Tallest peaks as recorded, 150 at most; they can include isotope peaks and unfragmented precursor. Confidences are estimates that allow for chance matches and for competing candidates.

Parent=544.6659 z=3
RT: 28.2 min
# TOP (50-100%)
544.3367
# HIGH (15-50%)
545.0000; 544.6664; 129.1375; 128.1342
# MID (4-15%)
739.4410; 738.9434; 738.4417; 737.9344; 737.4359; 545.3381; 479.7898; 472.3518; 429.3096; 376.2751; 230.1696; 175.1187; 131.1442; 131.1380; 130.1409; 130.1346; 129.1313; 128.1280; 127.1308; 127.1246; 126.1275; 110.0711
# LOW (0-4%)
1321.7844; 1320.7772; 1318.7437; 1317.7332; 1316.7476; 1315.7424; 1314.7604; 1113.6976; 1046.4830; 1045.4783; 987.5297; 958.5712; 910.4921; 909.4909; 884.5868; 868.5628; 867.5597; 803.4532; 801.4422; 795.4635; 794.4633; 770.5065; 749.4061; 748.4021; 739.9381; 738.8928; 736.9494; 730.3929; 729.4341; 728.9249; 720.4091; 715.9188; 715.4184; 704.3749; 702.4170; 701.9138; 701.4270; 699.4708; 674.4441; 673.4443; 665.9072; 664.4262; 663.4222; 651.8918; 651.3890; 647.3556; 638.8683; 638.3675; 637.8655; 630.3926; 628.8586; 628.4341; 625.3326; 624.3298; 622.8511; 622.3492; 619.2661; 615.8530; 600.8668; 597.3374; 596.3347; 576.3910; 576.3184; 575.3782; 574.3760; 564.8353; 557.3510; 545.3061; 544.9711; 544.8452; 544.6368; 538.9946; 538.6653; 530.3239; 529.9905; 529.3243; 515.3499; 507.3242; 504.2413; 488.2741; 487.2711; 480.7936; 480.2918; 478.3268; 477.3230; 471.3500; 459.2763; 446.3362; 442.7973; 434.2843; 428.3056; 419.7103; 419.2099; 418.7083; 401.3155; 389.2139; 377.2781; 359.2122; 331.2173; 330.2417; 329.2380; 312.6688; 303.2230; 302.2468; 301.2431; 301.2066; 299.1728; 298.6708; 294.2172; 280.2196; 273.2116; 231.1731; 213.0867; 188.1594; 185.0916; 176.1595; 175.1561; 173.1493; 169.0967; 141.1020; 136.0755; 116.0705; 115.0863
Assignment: [+229.1629]-TTSGATPAAIRK[+229.1629]
Conf.: 99%
Theoretical neutral mass: 1630.9772 Da
Intensity explained: 46%
From protein: Macrophage-capping protein (Capg, Q99LB4)
Residues: 128-139
Taxon: Mus musculus
Precursor neutral mass: 1630.976 Da
Residues the ladder does not order: P7-A9, I10-R11
Marked peaks: 376.2751 y1 +K[+229.1629] | 884.5868 y6 | 442.7973 y6²⁺ | 1113.6976 y9 +GAT | 557.3510 y9²⁺ | 600.8668 y10²⁺ +S | 651.3890 y11²⁺ +T | 331.2173 b1 +[+229.1629]-T | 576.3184 b4 +TSG | 647.3556 b5 +A | 748.4021 b6 +T | 987.5297 b9 +PAA | 628.8586 b11²⁺ +IR | 515.3499 y2-NH3 | 628.4341 y3-NH3 | 699.4708 y4-NH3 | 770.5065 y5-NH3 | 867.5597 y6-NH3 | 434.2843 y6-NH3²⁺ | 730.3929 b6-H2O | 303.2230 a1 | 720.4091 a6 | 538.6653 parent-H2O³⁺ | 544.6664 parent³⁺ | 230.1696 whole tag | 126.1275 reporter ion | 127.1246 reporter ion | 127.1308 reporter ion | 128.1280 reporter ion | 128.1342 reporter ion | 129.1313 reporter ion | 129.1375 reporter ion | 130.1346 reporter ion | 130.1409 reporter ion | 131.1380 reporter ion | 131.1442 reporter ion | 231.1731 whole tag M+1 | 377.2781 y1 M+1 | 538.9946 parent-H2O³⁺ M+1 | 545.0000 parent³⁺ M+1 | 545.3381 parent³⁺ M+2 | 651.8918 y11²⁺ M+1 | 749.4061 b6 M+1 | 868.5628 y6-NH3 M+1
Looks chimeric with: [+229.1629]-EQHPDMSVTK[+229.1629] (3+, m/z 543.96): 477.3230 y2 | 487.2711 b2 | 576.3910 y3 | 624.3298 b3 | 663.4222 y4 | 794.4633 y5 | 909.4909 y6

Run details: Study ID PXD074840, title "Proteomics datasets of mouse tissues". Origin (species): Mus musculus. Sample conditions: strain: C57BL/6N; sex: male and female mixed in TMT set. Digestion: trypsin. Instrument and fragmentation method: Orbitrap Exploris 240, HCD.